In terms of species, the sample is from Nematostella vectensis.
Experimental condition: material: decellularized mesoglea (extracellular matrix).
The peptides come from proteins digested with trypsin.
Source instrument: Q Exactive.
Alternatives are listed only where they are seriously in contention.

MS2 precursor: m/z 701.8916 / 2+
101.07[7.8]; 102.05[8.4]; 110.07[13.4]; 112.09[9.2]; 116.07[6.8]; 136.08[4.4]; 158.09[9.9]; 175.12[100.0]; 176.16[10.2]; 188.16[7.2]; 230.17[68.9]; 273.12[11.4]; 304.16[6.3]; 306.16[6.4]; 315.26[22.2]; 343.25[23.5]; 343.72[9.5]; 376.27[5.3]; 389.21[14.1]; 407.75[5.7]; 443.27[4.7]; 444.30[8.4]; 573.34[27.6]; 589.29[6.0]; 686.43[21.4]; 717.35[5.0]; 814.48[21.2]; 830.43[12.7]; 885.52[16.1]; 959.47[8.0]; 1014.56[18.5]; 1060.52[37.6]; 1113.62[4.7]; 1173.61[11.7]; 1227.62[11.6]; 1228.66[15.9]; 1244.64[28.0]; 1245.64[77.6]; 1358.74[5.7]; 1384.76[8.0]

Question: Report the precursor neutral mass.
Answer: Multiplying (m/z − 1.00728) by 2 gives a neutral mass of 1401.769 Da.

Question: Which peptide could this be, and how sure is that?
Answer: (+229.16)-ITELQAEVDR
Estimated confidence: secure

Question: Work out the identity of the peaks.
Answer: imm(Q) at 101.07 | imm(E) at 102.05 | imm(R-NH3) at 112.09 | y1-NH3 at 158.09 | y1 at 175.12 | tag ion at 230.17 | y2-NH3 at 273.12 | a1 at 315.26 | b1 at 343.25 | y3 at 389.21 | b2 at 444.30 | b3 at 573.34 | y5 at 589.29 | b4 at 686.43 | y6 at 717.35 | b5 at 814.48 | y7 at 830.43 | b6 at 885.52 | y8 at 959.47 | b7 at 1014.56 | y9 at 1060.52 | b8 at 1113.62 | b9 at 1228.66

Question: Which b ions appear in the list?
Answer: b1, b2, b3, b4, b5, b6, b7, b8 and b9.